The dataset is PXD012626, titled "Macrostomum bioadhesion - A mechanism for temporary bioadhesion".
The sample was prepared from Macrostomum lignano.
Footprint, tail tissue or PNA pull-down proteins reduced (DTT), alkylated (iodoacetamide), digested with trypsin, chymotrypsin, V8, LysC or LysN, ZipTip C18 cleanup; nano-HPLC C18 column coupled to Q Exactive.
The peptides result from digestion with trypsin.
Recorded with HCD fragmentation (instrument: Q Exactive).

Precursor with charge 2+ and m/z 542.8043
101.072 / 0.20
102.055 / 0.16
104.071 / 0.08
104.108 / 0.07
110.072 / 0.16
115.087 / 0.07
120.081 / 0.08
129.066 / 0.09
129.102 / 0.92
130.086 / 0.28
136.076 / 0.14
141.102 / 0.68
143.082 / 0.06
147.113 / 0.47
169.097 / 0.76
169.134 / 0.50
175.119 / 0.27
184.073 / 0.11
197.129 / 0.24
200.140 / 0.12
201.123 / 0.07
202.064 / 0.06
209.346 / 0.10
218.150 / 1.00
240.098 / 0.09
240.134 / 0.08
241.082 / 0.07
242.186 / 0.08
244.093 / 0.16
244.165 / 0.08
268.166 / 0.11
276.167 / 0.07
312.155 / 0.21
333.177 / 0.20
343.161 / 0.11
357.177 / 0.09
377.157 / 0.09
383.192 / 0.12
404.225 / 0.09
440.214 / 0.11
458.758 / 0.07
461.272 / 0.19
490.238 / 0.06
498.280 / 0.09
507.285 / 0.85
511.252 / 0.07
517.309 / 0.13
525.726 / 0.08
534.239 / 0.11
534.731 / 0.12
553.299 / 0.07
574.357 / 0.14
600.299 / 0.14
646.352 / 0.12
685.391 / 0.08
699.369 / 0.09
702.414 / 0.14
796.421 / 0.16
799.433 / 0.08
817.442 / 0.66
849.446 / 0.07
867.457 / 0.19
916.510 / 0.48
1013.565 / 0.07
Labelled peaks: imm. Q at 101.07; y1-H2O at 129.10; y1-NH3 at 130.09; a2 at 141.10; y1 at 147.11; b2 at 169.10; PV-CO internal at 169.13; PV internal at 197.13; y2-H2O at 200.14; y2-NH3 at 201.12; y2 at 218.15; LK internal at 242.19; DQ internal at 244.09; b3 at 268.17; PVD internal at 312.16; y3 at 333.18; VDQ internal at 343.16; DQL internal at 357.18; b4 at 383.19; PVDQ internal at 440.21; y8 2+ at 458.76; y4 at 461.27; y9-H2O 2+ at 498.28; y9 2+ at 507.29; b5 at 511.25; PVDQL internal at 553.30; y5 at 574.36; y6-NH3 at 685.39; y6 at 702.41; y7-H2O at 799.43; y7 at 817.44; b8-H2O at 849.45; b8 at 867.46; y8 at 916.51; y9 at 1013.57
First choice: APVDQLKDAK
Confidence: 99%
PTMs: none
Elemental formula: C47H81N13O16
Intensity explained: 76%
Measured neutral mass: 1083.594 Da
Order taken from the database: none